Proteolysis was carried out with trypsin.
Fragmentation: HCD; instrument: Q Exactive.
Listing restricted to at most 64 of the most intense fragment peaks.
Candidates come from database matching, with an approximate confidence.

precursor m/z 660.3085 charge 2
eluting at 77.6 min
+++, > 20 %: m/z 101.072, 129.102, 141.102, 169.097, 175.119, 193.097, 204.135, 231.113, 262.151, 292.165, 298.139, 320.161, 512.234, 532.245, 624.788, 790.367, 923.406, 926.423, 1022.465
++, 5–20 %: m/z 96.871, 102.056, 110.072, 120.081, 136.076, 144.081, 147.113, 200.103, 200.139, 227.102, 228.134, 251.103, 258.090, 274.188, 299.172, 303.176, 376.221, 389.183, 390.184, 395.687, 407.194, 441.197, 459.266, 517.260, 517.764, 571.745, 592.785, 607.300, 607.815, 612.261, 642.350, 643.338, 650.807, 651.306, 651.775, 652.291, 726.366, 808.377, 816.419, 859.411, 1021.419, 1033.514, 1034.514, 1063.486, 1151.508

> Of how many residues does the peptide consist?
It contains 11 residues.

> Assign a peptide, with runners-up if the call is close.
- APEVDW(ox)M(ox)GVQR (90%)

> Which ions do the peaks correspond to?
101.072: Imm-Q | 102.056: Imm-E | 141.102: a2+ | 169.097: b2+ | 175.119: y1+ | 298.139: b3+ | 303.176: y2+ | 441.197: PEVD internal | 459.266: y4+ | 512.234: b5+ | 592.785: y10-CH4SO++ | 624.788: y10++ | 651.306: p-H2O++ | 808.377: y6+ | 923.406: y7+ | 1022.465: y8+ | 1151.508: y9+